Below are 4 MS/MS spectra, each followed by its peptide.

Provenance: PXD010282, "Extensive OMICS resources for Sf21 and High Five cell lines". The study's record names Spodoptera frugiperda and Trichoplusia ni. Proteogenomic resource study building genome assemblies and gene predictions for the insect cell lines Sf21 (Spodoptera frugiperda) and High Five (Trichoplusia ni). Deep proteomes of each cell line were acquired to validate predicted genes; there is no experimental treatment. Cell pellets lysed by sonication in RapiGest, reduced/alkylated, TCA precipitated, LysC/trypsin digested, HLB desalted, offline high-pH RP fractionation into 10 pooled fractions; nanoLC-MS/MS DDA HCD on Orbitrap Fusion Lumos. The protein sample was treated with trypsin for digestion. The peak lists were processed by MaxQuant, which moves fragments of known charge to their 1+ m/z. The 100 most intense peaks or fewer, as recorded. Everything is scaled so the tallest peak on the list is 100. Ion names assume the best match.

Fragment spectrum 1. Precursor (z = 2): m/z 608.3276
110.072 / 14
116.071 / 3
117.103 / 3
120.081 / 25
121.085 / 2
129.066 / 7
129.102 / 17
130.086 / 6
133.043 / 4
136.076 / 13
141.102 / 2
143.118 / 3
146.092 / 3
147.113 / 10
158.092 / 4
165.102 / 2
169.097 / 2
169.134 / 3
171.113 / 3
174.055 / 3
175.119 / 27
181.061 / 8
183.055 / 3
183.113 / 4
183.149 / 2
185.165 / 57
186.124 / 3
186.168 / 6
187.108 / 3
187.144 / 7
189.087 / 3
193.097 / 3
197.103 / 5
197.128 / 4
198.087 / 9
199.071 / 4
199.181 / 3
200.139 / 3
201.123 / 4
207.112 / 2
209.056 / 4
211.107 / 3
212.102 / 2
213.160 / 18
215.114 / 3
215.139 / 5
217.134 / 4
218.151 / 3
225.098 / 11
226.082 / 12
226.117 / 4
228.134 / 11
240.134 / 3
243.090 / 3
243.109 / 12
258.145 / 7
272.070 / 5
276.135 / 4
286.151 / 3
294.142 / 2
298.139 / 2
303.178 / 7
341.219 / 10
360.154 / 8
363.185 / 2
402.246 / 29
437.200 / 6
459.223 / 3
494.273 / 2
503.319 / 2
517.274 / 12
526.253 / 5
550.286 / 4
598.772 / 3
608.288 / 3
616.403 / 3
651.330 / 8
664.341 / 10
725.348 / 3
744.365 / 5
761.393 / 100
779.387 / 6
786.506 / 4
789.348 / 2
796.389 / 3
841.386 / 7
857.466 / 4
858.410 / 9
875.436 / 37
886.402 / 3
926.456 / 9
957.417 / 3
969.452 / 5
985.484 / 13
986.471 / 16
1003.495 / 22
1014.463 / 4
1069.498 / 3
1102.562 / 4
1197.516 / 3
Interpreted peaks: 175.12 y1 +R; 303.18 y2 +Q; 402.25 y3 +V; 517.27 y4 +D; 664.34 y5 +F; 761.39 y6 +P; 875.44 y7 +N; 1003.50 y8 +Q; 1102.56 y9 +V; 213.16 b2 +IV; 341.22 b3 +Q; 158.09 y1-NH3; 286.15 y2-NH3; 744.37 y6-NH3; 858.41 y7-NH3; 985.48 y8-H2O; 986.47 y8-NH3; 185.17 a2; 200.14 internal VQ-CO; 212.10 internal NP; 215.11 internal QN-CO; 228.13 internal VQ; 243.11 internal QN; 360.15 internal PFD; 459.22 internal PFDV; 120.08 imm. F; 121.09 imm. F M+1; 186.17 a2 M+1
ID: IVQNPFDVQR (99%)
Chemical formula: C54H86N16O16
Mass error: -0.1 ppm
Order not fixed by the main ion series: none

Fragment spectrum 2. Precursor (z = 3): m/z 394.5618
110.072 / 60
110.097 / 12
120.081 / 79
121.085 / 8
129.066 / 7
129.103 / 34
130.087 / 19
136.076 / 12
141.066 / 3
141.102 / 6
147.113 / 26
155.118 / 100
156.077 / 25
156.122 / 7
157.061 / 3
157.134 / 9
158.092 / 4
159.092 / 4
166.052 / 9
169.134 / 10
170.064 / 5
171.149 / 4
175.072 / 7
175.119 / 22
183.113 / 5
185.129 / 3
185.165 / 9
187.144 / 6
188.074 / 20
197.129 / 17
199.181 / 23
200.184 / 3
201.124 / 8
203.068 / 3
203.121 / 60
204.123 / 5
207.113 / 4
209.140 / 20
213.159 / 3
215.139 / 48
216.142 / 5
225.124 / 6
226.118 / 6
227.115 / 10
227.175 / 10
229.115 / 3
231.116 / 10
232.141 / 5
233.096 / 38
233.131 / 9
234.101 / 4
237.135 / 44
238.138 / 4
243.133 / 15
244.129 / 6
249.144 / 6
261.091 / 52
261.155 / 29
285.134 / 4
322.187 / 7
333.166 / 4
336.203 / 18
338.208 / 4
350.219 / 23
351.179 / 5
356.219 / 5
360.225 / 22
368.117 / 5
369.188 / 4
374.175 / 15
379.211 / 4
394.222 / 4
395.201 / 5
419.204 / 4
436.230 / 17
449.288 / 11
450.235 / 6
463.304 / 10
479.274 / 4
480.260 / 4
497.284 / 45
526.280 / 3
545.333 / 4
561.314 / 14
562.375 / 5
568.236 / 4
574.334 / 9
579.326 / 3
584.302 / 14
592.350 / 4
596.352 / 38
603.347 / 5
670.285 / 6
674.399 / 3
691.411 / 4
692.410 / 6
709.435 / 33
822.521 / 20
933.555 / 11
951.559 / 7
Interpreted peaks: 147.11 y1 +K; 261.16 y2 +N; 360.23 y3 +V; 497.28 y4 +H; 249.14 y4++; 596.35 y5 +V; 709.44 y6 +L; 822.52 y7 +L; 951.56 y8 +E; 231.12 b2 +VM; 129.10 y1-H2O; 130.09 y1-NH3; 244.13 y2-NH3; 479.27 y4-H2O; 480.26 y4-NH3; 579.33 y5-NH3; 692.41 y6-NH3; 933.56 y8-H2O; 203.12 a2; 336.20 internal VHV; 338.21 internal ELL-H2O; 350.22 internal LVH; 351.18 internal HVN; 356.22 internal ELL; 374.18 internal MEL; 449.29 internal LVHV; 463.30 internal LLVH; 110.07 imm. H; 204.12 a2 M+1
ID: VMELLVHVNK (99%)
Chemical formula: C53H92N14O14S
Mass error: -0.2 ppm
Order not fixed by the main ion series: V1-M2

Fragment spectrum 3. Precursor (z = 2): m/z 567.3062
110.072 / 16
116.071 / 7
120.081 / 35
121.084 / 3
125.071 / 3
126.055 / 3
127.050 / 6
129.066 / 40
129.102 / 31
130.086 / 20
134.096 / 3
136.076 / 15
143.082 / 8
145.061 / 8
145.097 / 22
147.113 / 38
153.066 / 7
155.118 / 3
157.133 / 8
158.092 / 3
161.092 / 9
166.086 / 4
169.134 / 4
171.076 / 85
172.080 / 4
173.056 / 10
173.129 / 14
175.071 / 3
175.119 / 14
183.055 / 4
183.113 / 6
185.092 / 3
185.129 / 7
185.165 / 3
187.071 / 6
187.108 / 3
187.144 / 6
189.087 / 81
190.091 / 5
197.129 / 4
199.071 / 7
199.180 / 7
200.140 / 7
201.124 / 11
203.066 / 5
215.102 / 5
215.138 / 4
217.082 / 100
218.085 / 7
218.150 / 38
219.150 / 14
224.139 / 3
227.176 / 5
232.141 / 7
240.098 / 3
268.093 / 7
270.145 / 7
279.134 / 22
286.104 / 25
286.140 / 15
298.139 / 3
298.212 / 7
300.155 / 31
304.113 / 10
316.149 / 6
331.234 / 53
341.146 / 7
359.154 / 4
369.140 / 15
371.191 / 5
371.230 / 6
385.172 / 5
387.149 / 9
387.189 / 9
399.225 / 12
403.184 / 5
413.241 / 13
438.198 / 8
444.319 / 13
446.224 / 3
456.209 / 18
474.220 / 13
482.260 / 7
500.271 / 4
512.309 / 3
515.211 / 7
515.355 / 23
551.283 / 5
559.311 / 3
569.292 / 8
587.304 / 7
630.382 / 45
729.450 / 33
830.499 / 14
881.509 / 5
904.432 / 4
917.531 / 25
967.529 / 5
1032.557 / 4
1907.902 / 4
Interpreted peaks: 147.11 y1 +K; 218.15 y2 +A; 331.23 y3 +L; 444.32 y4 +I; 515.36 y5 +A; 630.38 y6 +D; 729.45 y7 +V; 830.50 y8 +T; 917.53 y9 +S; 1032.56 y10 +D; 217.08 b2 +TD; 304.11 b3 +S; 129.10 y1-H2O; 130.09 y1-NH3; 200.14 y2-H2O; 201.12 y2-NH3; 199.07 b2-H2O; 286.10 b3-H2O; 387.15 b4-H2O; 189.09 a2; 157.13 internal AI-CO; 175.07 internal DS-CO; 185.13 internal AI; 187.07 internal DA; 187.11 internal VD-CO; 199.18 internal IL-CO; 203.07 internal DS; 215.10 internal VD; 227.18 internal IL; 286.14 internal VDA; 298.14 internal TVD-H2O; 298.21 internal AIL; 300.16 internal DAI; 316.15 internal TVD; 387.19 internal TVDA; 399.23 internal VDAI; 403.18 internal DSTV; 413.24 internal DAIL; 190.09 a2 M+1; 218.09 b2 M+1
ID: TDSTVDAILAK (99%)
Chemical formula: C48H84N12O19
Mass error: +0.2 ppm
Order not fixed by the main ion series: none

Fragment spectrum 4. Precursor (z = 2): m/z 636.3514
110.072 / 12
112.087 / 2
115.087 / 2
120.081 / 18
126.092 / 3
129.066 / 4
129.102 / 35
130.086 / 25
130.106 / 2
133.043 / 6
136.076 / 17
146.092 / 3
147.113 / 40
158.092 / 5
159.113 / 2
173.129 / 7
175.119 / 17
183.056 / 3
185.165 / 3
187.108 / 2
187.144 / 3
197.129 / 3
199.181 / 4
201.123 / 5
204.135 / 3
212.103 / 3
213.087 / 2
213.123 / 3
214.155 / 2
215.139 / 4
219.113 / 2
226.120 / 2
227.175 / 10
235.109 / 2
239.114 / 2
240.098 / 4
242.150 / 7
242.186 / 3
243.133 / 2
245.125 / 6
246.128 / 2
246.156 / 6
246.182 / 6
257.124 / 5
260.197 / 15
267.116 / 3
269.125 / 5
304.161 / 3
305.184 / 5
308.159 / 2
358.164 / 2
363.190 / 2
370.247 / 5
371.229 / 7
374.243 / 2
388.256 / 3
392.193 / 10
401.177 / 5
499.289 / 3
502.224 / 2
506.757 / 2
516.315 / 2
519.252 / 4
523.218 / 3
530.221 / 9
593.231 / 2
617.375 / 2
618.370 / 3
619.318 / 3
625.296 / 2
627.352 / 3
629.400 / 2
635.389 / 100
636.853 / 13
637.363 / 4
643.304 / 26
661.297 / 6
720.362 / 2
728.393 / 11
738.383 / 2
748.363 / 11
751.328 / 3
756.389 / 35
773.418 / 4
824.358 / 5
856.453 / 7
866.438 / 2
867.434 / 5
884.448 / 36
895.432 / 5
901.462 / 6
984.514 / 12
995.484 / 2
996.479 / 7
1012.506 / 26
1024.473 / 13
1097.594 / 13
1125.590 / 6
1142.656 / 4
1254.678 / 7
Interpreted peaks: 147.11 y1 +K; 260.20 y2 +L; 388.26 y3 +Q; 516.32 y4 +Q; 629.40 y5 +L; 1142.66 y9; 401.18 b3 +ERD; 530.22 b4 +E; 643.30 b5 +L; 756.39 b6 +L; 884.45 b7 +Q; 1012.51 b8 +Q; 506.76 b8++; 1125.59 b9 +L; 129.10 y1-H2O; 130.09 y1-NH3; 242.19 y2-H2O; 370.25 y3-H2O; 371.23 y3-NH3; 499.29 y4-NH3; 269.13 b2-NH3; 625.30 b5-H2O; 738.38 b6-H2O; 866.44 b7-H2O; 995.48 b8-NH3; 502.22 a4; 728.39 a6; 856.45 a7; 984.51 a8; 1097.59 a9; 627.35 prec-H2O++; 199.18 internal LL-CO; 214.16 internal LQ-CO; 215.14 internal EL-CO; 227.18 internal LL; 242.15 internal LQ; 243.13 internal EL; 257.12 internal QQ; 358.16 internal DEL; 112.09 imm. R-NH3; 130.11 y1-H2O M+1
ID: ERDELLQQLK (99%)
Chemical formula: C54H94N16O19
Mass error: +0.1 ppm
Order not fixed by the main ion series: R2-D3